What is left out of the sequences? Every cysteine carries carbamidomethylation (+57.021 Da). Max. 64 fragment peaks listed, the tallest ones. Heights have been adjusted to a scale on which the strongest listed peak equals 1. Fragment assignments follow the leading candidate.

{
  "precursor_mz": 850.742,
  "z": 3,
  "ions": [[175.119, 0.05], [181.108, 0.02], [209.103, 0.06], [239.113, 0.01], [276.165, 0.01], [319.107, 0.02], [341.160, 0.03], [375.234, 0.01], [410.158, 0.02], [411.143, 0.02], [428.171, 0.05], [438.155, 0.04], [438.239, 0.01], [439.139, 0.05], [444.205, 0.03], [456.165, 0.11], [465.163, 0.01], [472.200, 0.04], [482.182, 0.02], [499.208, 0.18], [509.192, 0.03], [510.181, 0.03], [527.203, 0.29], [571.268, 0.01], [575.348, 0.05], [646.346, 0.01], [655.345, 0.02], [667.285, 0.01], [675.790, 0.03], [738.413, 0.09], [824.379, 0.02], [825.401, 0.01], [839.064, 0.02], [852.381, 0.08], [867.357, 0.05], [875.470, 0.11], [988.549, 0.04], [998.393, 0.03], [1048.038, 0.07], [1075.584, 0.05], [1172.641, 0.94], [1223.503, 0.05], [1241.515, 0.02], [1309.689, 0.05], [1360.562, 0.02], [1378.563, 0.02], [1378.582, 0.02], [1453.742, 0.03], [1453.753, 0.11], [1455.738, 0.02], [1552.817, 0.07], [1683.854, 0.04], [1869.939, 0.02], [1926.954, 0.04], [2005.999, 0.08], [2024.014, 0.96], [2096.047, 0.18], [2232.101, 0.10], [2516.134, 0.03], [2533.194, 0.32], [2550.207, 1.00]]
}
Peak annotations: 175.119 [y1+]; 181.108 [internal HA-CO]; 209.103 [internal HA]; 239.113 [internal TH]; 276.165 [y2+]; 319.107 [b3+]; 341.160 [internal PGW]; 375.234 [y3+]; 428.171 [a4+]; 438.155 [b4-H2O+]; 438.239 [y7++]; 456.165 [b4+]; 472.200 [internal PGWM]; 499.208 [a5+]; 509.192 [b5-H2O+]; 527.203 [b5+]; 571.268 [internal PGWMV]; 575.348 [y5+]; 646.346 [y11-H2O++]; 655.345 [y11++]; 738.413 [y6+]; 867.357 [b8+]; 875.470 [y7+]; 988.549 [y8+]; 998.393 [b9+]; 1048.038 [y19++]; 1075.584 [y9+]; 1172.641 [y10+]; 1223.503 [b12-H2O+]; 1241.515 [b12+]; 1309.689 [y11+]; 1360.562 [b13-H2O+]; 1378.582 [b13+]; 1453.753 [y13+]; 1552.817 [y14+]; 1683.854 [y15+]; 1869.939 [y16+]; 1926.954 [y17+]; 2005.999 [y18-H2O+]; 2024.014 [y18+]; 2232.101 [y20+]; 2550.207 [p+]
Rank 1: CGTHAPGWMVGSHPSLHYSLVTR, 99%
PTMs: only the fixed ones
Formula: C112H168N34O31S2
Bond coverage: 18 of 22
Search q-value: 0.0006

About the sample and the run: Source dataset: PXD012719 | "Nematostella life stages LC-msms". This sample is of Nematostella vectensis origin. Proteins were cut into peptides with trypsin. Mass spectrometer: Q Exactive. Fragments with a clear isotope pattern were recalculated as singly charged ions.